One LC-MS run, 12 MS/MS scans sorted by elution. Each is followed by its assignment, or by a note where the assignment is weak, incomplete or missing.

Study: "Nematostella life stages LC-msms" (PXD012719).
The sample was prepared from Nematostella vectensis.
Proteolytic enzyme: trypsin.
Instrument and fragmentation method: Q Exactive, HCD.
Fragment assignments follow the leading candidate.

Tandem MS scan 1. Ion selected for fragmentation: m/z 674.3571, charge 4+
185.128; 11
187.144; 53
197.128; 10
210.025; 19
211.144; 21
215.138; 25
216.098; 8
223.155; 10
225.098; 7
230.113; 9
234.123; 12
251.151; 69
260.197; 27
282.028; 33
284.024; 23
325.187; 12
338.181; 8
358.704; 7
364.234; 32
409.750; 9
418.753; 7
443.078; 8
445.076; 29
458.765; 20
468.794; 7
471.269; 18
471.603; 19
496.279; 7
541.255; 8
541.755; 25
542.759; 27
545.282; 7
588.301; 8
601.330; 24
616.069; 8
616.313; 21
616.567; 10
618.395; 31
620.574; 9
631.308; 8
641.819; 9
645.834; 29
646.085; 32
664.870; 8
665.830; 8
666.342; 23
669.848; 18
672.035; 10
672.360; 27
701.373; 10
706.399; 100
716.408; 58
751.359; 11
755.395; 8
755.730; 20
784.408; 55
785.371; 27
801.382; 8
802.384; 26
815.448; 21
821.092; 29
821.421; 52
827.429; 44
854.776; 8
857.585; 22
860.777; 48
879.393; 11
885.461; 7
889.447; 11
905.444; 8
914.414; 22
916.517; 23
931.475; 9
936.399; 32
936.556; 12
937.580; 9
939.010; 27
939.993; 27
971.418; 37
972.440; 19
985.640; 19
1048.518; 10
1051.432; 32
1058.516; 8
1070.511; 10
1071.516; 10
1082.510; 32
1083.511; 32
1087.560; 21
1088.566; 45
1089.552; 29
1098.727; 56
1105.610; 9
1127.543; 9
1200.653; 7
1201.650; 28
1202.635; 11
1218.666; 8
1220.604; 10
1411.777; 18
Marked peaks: {"a2": 187.144, "b2-H2O": 197.128, "b2": 215.138, "b3-H2O": 325.187, "y6^2+": 358.704, "y8^2+": 458.765, "y13^3+": 471.269, "y13^3+ iso1": 471.603, "int. PLIGD": 496.279, "y11^2+": 601.330, "y23^4+": 620.574, "b12^2+": 641.819, "y24^4+": 645.834, "y24^4+ iso1": 646.085, "precursor-NH3^4+": 669.848, "y19^3+": 672.035, "y13^2+": 706.399, "y6": 716.408, "y21^3+": 755.395, "y21^3+ iso1": 755.730, "y22^3+": 784.408, "y24^3+": 860.777, "b17^2+": 889.447, "y8": 916.517, "y18^2+": 939.010, "b10": 1058.516, "y10": 1088.566, "b11-H2O": 1127.543, "y11": 1201.650, "y13": 1411.777}
Best match: LTQSYSHGLASHPLIGDTVGQRLDK isolated at M+1
Probability: 99%

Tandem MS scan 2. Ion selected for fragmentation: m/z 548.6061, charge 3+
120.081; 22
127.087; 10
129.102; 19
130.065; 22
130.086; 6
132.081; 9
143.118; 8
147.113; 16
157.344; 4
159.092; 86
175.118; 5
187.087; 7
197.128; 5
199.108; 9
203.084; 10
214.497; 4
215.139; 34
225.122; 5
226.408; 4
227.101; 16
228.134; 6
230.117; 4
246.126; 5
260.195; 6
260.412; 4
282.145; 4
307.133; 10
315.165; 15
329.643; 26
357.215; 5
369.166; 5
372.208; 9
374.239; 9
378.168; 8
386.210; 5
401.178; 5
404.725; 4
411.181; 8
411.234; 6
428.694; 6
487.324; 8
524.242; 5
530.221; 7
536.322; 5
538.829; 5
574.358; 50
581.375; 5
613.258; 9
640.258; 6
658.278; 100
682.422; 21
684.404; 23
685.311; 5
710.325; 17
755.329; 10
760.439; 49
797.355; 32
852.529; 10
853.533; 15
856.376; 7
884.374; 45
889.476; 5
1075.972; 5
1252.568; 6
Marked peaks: {"y1-H2O": 129.102, "y1-NH3": 130.086, "y1": 147.113, "W immonium": 159.092, "int. PE-CO": 199.108, "int. PE": 227.101, "int. LN": 228.134, "a2": 230.117, "y2": 260.195, "int. SLN": 315.165, "b5^2+": 329.643, "y3-NH3": 357.215, "b6-H2O^2+": 369.166, "y6-NH3^2+": 372.208, "y3": 374.239, "b6^2+": 378.168, "a3": 386.210, "int. RED": 401.178, "y4": 487.324, "int. ERED": 530.221, "y5": 574.358, "b5-H2O": 640.258, "b5": 658.278, "b6": 755.329, "y6": 760.439, "a7": 856.376, "b7": 884.374, "y7": 889.476, "b10-H2O": 1252.568}
Best match: (cam)-AEREDPEWSLNIK
Probability: 45%
Other candidates: AE(cam)REDPEWSLNIK (prob. 10%); AERE(cam)DPEWSLNIK (prob. 10%); another sequence or form (prob. 35%)

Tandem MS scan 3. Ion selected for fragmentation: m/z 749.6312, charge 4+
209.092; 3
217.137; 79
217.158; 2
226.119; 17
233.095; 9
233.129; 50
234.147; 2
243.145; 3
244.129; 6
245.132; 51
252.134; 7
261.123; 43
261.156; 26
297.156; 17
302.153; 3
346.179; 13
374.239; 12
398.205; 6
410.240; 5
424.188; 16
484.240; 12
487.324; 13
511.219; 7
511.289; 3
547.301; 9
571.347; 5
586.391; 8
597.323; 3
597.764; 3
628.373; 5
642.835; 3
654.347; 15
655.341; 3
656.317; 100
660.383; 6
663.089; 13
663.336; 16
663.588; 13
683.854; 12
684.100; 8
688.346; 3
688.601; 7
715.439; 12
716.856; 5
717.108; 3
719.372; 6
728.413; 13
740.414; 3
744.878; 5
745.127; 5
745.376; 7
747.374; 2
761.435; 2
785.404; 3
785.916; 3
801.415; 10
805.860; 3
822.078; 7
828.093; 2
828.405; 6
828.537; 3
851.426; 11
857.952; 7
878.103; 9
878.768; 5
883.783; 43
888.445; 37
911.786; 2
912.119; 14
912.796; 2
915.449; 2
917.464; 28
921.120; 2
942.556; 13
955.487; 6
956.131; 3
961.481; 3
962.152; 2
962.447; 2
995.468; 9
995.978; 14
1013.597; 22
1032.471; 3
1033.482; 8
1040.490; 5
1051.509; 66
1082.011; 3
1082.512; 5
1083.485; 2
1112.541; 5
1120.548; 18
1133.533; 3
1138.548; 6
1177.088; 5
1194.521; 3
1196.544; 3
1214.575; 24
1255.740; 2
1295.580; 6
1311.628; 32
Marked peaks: {"a2": 217.137, "y2-H2O": 243.145, "y2-NH3": 244.129, "b2": 245.132, "y2": 261.156, "int. PAQ": 297.156, "b3": 346.179, "y3": 374.239, "int. TPAQ": 398.205, "int. PAQI": 410.240, "y4": 487.324, "int. PAQIH": 547.301, "y10^2+": 571.347, "y5": 586.391, "y11^2+": 628.373, "int. PAQIHI": 660.383, "y24^4+": 663.089, "y24^4+ iso1": 663.336, "y24^4+ iso2": 663.588, "y25^4+": 688.346, "y25^4+ iso1": 688.601, "y6": 715.439, "y13^2+": 728.413, "precursor-H2O^4+": 744.878, "precursor-NH3^4+": 745.127, "precursor-NH3^4+ iso1": 745.376, "y20^3+": 747.374, "y14^2+": 785.916, "b15^2+": 805.860, "y23^3+": 851.426, "y16^2+": 857.952, "y24^3+": 883.783, "b25^3+": 912.119, "y17^2+": 915.449, "y25^3+": 917.464, "y8": 942.556, "y18^2+": 995.468, "y18^2+ iso1": 995.978, "y9": 1013.597, "y20^2+": 1120.548, "y21^2+": 1177.088, "b22-NH3^2+": 1196.544, "y11": 1255.740}
Best match: LMTPAQIHIC(cam)DGSDAENKANIEVLLNK isolated at M+1
Probability: 98%

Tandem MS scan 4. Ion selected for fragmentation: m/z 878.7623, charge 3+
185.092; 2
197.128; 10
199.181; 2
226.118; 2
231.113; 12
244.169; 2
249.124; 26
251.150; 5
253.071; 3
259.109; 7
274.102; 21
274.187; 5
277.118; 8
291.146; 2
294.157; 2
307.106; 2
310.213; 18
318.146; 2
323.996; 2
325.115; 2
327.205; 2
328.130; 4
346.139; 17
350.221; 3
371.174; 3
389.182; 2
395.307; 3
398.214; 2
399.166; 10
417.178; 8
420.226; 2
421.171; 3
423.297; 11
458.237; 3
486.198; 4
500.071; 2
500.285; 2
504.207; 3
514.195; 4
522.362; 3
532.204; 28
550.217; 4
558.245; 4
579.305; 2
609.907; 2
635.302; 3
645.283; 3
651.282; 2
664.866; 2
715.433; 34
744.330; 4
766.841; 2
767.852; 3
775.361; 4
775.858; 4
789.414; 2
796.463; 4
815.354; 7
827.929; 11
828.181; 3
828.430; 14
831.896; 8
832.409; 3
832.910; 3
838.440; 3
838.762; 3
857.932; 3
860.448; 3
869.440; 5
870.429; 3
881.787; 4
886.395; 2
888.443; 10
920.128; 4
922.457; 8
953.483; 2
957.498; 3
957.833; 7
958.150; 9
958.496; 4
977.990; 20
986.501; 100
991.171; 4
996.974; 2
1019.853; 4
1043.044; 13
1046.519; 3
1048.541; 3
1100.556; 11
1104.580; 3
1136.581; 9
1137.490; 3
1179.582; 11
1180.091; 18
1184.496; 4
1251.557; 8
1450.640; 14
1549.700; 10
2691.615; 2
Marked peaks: {"int. PV": 197.128, "a2": 249.124, "b2-H2O": 259.109, "int. SAD": 274.102, "b2": 277.118, "int. IPV": 310.213, "b3-H2O": 346.139, "y3": 398.214, "b4-H2O": 417.178, "int. FSAD": 421.171, "int. IPVL": 423.297, "int. PVLIV": 522.362, "b5-H2O": 532.204, "b5": 550.217, "y4": 558.245, "b6-H2O": 645.283, "y5": 744.330, "y13-NH3^2+": 766.841, "y13^2+": 775.361, "y13^2+ iso1": 775.858, "y6": 815.354, "y14^2+": 831.896, "y7": 886.395, "y15^2+": 888.443, "y17-NH3^2+": 977.990, "y17^2+": 986.501, "y18^2+": 1043.044, "y19^2+": 1100.556, "y9": 1137.490, "y21^2+": 1179.582, "y21^2+ iso1": 1180.091, "y10": 1251.557, "y12": 1450.640, "y13": 1549.700}
Best match: EFSADIPVLIVAQNGH(cam)AAWC(cam)NHK
Probability: 75%
Other candidates: another sequence or form (prob. 25%)

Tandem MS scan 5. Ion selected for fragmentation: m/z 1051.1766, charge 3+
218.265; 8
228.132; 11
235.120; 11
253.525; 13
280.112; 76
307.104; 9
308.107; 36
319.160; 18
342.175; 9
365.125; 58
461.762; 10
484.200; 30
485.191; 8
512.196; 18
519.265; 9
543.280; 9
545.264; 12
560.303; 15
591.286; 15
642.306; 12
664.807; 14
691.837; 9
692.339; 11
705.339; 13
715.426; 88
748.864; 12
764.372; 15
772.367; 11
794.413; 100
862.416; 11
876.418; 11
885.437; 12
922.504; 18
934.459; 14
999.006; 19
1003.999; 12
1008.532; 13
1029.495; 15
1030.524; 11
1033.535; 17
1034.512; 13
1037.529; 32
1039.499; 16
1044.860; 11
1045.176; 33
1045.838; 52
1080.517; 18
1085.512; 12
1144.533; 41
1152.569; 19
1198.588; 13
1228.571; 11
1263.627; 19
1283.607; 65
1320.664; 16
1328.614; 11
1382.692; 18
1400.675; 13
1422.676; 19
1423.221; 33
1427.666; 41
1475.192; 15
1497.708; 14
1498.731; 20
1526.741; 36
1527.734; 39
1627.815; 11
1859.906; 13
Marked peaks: {"int. VQ": 228.132, "int. PH": 235.120, "a2": 280.112, "b2": 308.107, "y3": 319.160, "int. VQN": 342.175, "b3": 365.125, "y8^2+": 461.762, "a4": 484.200, "b4": 512.196, "y9^2+": 519.265, "y5-NH3": 543.280, "y5": 560.303, "int. PHQLD": 591.286, "y11^2+": 642.306, "b11^2+": 664.807, "y12^2+": 691.837, "y12^2+ iso1": 692.339, "b12-H2O^2+": 705.339, "y13^2+": 748.864, "y7": 794.413, "y15^2+": 862.416, "b15-NH3^2+": 876.418, "y8": 922.504, "b16^2+": 934.459, "y18^2+": 1003.999, "b8": 1029.495, "y9": 1037.529, "precursor-NH3^3+": 1045.176, "b9": 1144.533, "y10": 1152.569, "y22^2+": 1263.627, "y11": 1283.607, "b11": 1328.614, "y12": 1382.692, "b12": 1427.666, "b13": 1526.741, "b13 iso1": 1527.734}
Best match: C(cam)FGFITFRDPSVVQNVMDDKPHQLDGK isolated at M+1
Probability: 99%

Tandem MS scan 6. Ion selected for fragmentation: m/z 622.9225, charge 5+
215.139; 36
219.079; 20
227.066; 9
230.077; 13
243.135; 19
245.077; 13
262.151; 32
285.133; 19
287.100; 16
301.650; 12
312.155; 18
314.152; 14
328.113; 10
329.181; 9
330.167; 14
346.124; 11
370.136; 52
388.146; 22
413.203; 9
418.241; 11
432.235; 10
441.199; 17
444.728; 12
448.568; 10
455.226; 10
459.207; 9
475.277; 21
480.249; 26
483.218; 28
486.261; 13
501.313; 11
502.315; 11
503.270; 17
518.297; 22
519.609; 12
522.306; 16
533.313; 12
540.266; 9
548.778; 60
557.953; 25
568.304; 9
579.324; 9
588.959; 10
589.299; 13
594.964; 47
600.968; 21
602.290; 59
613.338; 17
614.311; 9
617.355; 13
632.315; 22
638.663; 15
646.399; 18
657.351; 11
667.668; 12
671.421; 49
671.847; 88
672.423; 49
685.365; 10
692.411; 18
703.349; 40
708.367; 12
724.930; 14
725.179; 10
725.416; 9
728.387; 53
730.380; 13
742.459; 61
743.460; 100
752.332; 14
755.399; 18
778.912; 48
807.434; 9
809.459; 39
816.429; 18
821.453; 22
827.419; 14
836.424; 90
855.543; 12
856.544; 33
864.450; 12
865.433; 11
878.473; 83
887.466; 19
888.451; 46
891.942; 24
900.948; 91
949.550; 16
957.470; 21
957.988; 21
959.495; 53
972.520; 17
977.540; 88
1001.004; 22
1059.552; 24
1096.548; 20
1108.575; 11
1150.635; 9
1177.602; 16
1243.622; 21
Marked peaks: {"int. LT": 215.139, "int. MS": 219.079, "int. ED-H2O": 227.066, "int. LE": 243.135, "int. ED": 245.077, "y2": 262.151, "int. FH": 285.133, "y5^2+": 301.650, "int. SLE-H2O": 312.155, "int. EDT-H2O": 328.113, "int. SLE": 330.167, "int. EDT": 346.124, "y8^2+": 444.728, "int. LEDT": 459.207, "y9^2+": 480.249, "y14^3+": 519.609, "b5": 522.306, "y10-NH3^2+": 540.266, "y10^2+": 548.778, "y15^3+": 557.953, "b6": 579.324, "b12-H2O^2+": 589.299, "y16^3+": 600.968, "y5": 602.290, "y17^3+": 638.663, "y18^3+": 667.668, "y12^2+": 671.847, "b7": 692.411, "y13^2+": 728.387, "y6": 730.380, "y14^2+": 778.912, "b8": 821.453, "b16^2+": 827.419, "y15^2+": 836.424, "b9": 878.473, "y8": 888.451, "y16-H2O^2+": 891.942, "y16^2+": 900.948, "a10": 949.550, "y9": 959.495, "b10": 977.540, "y18^2+": 1001.004, "y10": 1096.548, "b11": 1108.575, "b12-H2O": 1177.602, "y11": 1243.622}
Best match: GLTIHGLEGVMSLEDTLVFHAGTKPNESR isolated at M+2
Probability: 99%

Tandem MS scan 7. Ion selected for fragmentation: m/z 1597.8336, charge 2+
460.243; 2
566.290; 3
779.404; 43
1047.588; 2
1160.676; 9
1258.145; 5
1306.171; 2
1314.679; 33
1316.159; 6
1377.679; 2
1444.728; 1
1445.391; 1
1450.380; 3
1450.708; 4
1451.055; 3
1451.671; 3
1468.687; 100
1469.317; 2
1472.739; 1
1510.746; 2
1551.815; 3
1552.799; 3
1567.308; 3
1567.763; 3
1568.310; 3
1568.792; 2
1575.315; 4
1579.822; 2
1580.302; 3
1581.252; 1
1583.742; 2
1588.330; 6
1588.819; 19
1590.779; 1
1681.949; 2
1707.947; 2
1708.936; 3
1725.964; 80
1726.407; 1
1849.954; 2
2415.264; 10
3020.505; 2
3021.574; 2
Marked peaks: {"y4": 460.243, "b5": 566.290, "y7": 779.404, "y22^2+": 1258.145, "y23-NH3^2+": 1306.171, "y23^2+": 1314.679, "y13-NH3": 1451.671, "y13": 1468.687, "y14": 1583.742, "precursor-H2O^2+": 1588.330, "precursor-NH3^2+": 1588.819, "b15-H2O": 1707.947, "b15-NH3": 1708.936, "b15": 1725.964, "b21": 2415.264}
Best match: HISLDIPRLHLTTIDPIC(cam)FGDAFTGVER isolated at M+1
Probability: 60%
Other candidates: another sequence or form (prob. 40%)

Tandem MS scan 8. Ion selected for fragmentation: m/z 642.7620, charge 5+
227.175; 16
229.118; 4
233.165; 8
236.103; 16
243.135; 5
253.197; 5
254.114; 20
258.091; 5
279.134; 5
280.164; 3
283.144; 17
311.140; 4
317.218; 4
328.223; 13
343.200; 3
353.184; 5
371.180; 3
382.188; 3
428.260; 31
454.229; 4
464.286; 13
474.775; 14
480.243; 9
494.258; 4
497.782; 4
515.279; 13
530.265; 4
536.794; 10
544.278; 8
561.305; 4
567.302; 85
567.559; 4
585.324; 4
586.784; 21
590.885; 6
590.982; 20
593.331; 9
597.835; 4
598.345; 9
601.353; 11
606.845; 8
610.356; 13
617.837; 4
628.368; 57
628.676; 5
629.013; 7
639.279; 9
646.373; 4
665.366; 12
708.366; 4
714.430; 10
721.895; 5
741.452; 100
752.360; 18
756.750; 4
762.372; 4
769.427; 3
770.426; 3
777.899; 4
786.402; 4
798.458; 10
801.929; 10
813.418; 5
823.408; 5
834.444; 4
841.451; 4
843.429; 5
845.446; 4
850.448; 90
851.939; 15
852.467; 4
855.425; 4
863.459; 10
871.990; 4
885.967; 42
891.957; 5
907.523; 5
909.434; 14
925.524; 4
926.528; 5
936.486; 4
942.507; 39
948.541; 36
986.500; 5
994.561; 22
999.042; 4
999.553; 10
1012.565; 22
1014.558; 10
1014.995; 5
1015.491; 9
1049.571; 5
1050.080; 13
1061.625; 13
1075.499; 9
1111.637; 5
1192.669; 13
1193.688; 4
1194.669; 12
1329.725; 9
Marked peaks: {"int. IL": 227.175, "int. EL": 243.135, "int. PC(cam)": 258.091, "y3": 317.218, "int. TLL": 328.223, "int. LHM": 382.188, "y4": 464.286, "y8^2+": 474.775, "b10-H2O^2+": 497.782, "b5": 515.279, "y14^3+": 567.302, "int. PSSVTL": 585.324, "y15^3+": 590.982, "b12-H2O^2+": 597.835, "y5": 601.353, "b12^2+": 606.845, "b6-H2O": 610.356, "b6": 628.368, "y16^3+": 628.676, "y16^3+ iso1": 629.013, "y11^2+": 665.366, "y6": 714.430, "b7": 741.452, "int. PC(cam)LHML": 752.360, "y13^2+": 801.929, "y14^2+": 850.448, "y15^2+": 885.967, "b9-H2O": 907.523, "b9": 925.524, "b9 iso1": 926.528, "y16^2+": 942.507, "y8": 948.541, "b10-H2O": 994.561, "y17^2+": 999.042, "y17^2+ iso1": 999.553, "b10": 1012.565, "y18^2+": 1049.571, "y18^2+ iso1": 1050.080, "y9": 1061.625, "b11": 1111.637, "y10": 1192.669, "b12-H2O": 1194.669, "y11": 1329.725}
Best match: KGELSILPSSVTLLAPC(cam)LHMLPHLHFGLK isolated at M+1
Probability: 99%

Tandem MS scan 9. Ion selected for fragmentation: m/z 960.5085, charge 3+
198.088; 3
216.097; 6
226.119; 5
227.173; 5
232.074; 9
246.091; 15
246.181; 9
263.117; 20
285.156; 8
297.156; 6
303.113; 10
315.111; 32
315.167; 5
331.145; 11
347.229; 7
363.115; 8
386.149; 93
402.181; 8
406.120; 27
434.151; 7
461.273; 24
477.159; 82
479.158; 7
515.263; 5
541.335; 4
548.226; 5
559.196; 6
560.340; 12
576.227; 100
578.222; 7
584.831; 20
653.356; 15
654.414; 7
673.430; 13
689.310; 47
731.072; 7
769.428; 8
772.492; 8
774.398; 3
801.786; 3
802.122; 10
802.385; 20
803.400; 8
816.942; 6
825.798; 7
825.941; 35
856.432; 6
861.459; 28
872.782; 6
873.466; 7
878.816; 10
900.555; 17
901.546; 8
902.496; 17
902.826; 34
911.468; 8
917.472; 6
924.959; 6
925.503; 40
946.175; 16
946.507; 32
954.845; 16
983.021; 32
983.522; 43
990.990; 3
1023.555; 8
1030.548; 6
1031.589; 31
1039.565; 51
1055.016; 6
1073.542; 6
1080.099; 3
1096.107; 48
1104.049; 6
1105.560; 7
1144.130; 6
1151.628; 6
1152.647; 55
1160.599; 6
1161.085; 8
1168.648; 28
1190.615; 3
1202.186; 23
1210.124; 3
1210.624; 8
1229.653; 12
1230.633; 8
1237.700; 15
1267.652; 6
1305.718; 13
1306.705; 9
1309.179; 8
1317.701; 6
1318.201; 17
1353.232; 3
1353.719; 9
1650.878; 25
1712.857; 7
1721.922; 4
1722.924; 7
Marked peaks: {"int. NT-H2O": 198.088, "int. NT": 216.097, "int. LL": 227.173, "int. AC(cam)": 232.074, "b2": 246.091, "y2": 246.181, "int. AC(cam)A": 303.113, "int. DKA": 315.167, "int. C(cam)AV": 331.145, "y3": 347.229, "int. AC(cam)AV": 402.181, "b3": 406.120, "y4": 461.273, "b4": 477.159, "y5": 560.340, "b5": 576.227, "y10^2+": 584.831, "y11^2+": 653.356, "y6": 673.430, "b6": 689.310, "y7": 772.492, "a7": 774.398, "b7": 802.385, "y14-H2O^2+": 816.942, "y14^2+": 825.941, "b15^2+": 856.432, "y15^2+": 861.459, "y23^3+": 878.816, "y8": 900.555, "y24^3+": 902.496, "y24^3+ iso1": 902.826, "b16^2+": 924.959, "y16^2+": 925.503, "y17^2+": 983.021, "y17^2+ iso1": 983.522, "y18-H2O^2+": 1030.548, "y9": 1031.589, "y18^2+": 1039.565, "y19^2+": 1096.107, "b19^2+": 1104.049, "y20-NH3^2+": 1144.130, "y10-NH3": 1151.628, "y20^2+": 1152.647, "b20^2+": 1160.599, "y10": 1168.648, "y21^2+": 1202.186, "b21^2+": 1210.124, "b21^2+ iso1": 1210.624, "y22^2+": 1237.700, "y11": 1305.718, "y23^2+": 1317.701, "y23^2+ iso1": 1318.201, "y24^2+": 1353.232, "y14": 1650.878, "y15": 1721.922, "y15 iso1": 1722.924}
Best match: (carb)-MAC(cam)AVLLLDKAPTFHHMQVLVNTVK
Probability: 70%
Other candidates: another sequence or form (prob. 30%)

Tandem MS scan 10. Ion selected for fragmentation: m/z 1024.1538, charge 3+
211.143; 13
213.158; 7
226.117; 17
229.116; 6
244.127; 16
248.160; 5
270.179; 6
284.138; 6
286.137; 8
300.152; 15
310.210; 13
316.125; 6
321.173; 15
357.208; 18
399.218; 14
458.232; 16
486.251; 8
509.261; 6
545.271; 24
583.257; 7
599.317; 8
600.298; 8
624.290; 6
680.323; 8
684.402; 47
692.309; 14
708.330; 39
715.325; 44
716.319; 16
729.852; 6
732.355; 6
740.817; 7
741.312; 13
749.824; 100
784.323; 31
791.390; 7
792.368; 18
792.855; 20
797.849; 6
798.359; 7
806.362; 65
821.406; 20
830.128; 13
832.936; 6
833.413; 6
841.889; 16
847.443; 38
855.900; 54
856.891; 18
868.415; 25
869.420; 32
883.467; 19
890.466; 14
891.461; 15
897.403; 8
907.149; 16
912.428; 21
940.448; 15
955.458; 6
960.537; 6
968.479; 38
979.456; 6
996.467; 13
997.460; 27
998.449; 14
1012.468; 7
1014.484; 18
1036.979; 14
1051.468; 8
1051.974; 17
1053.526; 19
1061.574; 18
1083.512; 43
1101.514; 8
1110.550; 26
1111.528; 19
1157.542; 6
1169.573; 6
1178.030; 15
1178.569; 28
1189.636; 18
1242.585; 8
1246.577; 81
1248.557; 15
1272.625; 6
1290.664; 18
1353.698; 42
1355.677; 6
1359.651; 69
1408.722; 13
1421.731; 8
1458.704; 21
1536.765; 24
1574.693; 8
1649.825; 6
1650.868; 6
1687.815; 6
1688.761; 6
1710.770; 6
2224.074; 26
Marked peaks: {"int. LV": 213.158, "b2-H2O": 226.117, "int. DL": 229.116, "b2": 244.127, "int. ADL": 300.152, "y3": 321.173, "b3": 357.208, "int. ADLV": 399.218, "y4": 458.232, "b4": 486.251, "y5": 545.271, "b10^2+": 583.257, "b5": 600.298, "y11^2+": 680.323, "b12^2+": 692.309, "y6": 708.330, "b6": 715.325, "y12^2+": 729.852, "b13-H2O^2+": 740.817, "b13-NH3^2+": 741.312, "b13^2+": 749.824, "b14-NH3^2+": 797.849, "b14^2+": 806.362, "y7": 821.406, "b15^2+": 855.900, "b16^2+": 912.428, "y8": 968.479, "b18^2+": 1051.468, "b18^2+ iso1": 1051.974, "y9": 1083.512, "y20-NH3^2+": 1169.573, "y10": 1246.577, "y11": 1359.651, "y12": 1458.704, "b15": 1710.770}
Best match: DKIENDPHDTFADLVIYDFLYSHSSK isolated at M+1
Probability: 99%

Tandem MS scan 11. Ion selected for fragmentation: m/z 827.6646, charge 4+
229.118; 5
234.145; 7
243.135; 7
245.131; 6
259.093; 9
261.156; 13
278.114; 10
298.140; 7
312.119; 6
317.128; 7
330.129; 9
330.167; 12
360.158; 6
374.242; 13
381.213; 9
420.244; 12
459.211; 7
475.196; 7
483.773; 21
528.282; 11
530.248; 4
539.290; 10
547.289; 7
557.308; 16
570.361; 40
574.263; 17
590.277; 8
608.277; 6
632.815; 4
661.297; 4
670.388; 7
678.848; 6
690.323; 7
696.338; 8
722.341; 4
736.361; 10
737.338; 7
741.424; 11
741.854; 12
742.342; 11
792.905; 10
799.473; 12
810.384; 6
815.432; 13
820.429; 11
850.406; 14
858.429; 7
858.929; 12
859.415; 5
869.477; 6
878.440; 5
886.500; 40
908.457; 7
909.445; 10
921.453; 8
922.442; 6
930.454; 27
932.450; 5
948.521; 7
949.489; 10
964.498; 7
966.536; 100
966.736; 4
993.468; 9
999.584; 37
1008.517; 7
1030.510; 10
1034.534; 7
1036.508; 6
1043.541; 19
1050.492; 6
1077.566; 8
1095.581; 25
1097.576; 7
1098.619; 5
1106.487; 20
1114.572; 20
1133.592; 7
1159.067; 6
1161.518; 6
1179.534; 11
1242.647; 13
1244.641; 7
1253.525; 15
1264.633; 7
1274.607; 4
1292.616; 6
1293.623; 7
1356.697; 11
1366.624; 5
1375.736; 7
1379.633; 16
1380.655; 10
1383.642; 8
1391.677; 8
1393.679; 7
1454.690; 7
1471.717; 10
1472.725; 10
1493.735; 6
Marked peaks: {"int. EEA-H2O": 312.119, "int. EEA": 330.129, "b3": 330.167, "int. MLD": 360.158, "y4": 420.244, "b4": 459.211, "y9^2+": 483.773, "b5": 530.248, "y5-H2O": 539.290, "y5": 557.308, "b12^2+": 590.277, "y6": 670.388, "y12^2+": 678.848, "b14^2+": 690.323, "y13^2+": 736.361, "y7": 741.424, "y14^2+": 792.905, "y15^2+": 858.429, "y15^2+ iso1": 858.929, "y8": 869.477, "b18-H2O^2+": 909.445, "y9-H2O": 948.521, "y17^2+": 964.498, "y9": 966.536, "b29^3+": 1030.510, "y10-H2O": 1077.566, "y10": 1095.581, "y11": 1242.647, "b24-H2O^2+": 1274.607, "y12": 1356.697, "b14": 1379.633, "y13-NH3": 1454.690, "y13": 1471.717, "y13 iso1": 1472.725}
Best match: SLEEALEAAHAGAEIVMLDNFEPQALHTTAK isolated at M+1
Probability: 99%

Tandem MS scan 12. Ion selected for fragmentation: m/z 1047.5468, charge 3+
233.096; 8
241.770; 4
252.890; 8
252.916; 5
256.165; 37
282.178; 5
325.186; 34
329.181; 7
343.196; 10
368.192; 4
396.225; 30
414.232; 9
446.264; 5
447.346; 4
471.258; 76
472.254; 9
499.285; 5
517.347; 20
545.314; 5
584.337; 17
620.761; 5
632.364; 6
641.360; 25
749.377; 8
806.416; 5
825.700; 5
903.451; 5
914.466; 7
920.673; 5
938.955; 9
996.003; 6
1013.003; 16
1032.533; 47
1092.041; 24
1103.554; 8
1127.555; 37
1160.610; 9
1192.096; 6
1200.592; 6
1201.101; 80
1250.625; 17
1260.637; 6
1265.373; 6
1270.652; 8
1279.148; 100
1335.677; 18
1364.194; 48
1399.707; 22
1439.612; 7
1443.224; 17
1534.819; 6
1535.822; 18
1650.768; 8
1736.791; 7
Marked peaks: {"b2": 256.165, "b3-H2O": 325.186, "int. LSAG": 329.181, "b3": 343.196, "b4-H2O": 396.225, "b4": 414.232, "b5": 471.258, "y4": 517.347, "b6": 584.337, "y5": 632.364, "b7": 641.360, "y18^2+": 1013.003, "y9": 1032.533, "y20^2+": 1092.041, "b22^2+": 1103.554, "y21^2+": 1127.555, "y10": 1160.610, "y22-H2O^2+": 1192.096, "y22^2+": 1201.101, "y23^2+": 1250.625, "y24^2+": 1279.148, "y25^2+": 1335.677, "y26^2+": 1364.194, "y27^2+": 1399.707, "y28^2+": 1443.224, "y14": 1534.819}
Best match: (carb)-VLSAGLGVFASAFDIDSSLSKPTSDDTLKR
Probability: 90%